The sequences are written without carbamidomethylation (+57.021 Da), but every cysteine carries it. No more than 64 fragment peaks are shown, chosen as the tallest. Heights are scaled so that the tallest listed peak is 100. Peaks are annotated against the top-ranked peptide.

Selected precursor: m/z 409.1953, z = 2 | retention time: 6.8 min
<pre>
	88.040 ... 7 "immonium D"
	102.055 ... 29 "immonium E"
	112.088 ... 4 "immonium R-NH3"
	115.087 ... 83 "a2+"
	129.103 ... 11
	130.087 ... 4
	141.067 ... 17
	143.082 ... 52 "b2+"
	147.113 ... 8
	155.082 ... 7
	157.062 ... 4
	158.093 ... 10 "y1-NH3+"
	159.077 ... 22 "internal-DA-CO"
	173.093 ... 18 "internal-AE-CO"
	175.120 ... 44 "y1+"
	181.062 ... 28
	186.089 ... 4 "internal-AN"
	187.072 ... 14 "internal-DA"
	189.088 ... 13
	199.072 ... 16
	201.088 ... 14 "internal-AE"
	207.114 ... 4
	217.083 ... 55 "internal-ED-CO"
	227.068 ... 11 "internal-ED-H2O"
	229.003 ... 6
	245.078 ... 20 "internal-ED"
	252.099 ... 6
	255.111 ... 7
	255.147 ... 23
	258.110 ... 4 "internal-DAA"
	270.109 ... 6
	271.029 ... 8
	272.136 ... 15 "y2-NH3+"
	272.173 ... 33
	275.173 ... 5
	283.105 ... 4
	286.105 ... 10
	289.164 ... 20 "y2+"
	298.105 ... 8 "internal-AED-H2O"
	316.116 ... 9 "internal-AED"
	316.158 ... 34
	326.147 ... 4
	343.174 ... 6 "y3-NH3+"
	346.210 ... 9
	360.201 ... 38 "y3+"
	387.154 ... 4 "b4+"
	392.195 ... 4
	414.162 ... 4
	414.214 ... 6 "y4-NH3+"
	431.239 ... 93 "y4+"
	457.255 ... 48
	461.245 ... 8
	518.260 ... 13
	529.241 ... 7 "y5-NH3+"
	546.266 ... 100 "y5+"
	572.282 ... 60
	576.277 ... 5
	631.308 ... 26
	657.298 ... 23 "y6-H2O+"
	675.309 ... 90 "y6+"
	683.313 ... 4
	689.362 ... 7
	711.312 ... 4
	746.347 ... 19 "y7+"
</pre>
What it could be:
1. AAEDAANR - secure
Chemical formula: C31H52N12O14 | Monoisotopic mass: 816.3726 Da | Precursor error: +4.2 ppm | Backbone bonds with an ion: 7 of 7 | Source protein: Laminin subunit alpha-3 (LAMA3, Q16787) | Neutral mass: 816.376 Da | Stretches of unproven order: none

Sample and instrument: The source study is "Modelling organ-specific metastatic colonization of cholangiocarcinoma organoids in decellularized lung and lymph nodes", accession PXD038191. Sampled organism(s): Homo sapiens. The sample: material: decellularized lung tissue. Protease: trypsin. Mass spectrometer: Orbitrap Fusion Lumos. Fragmentation method: HCD.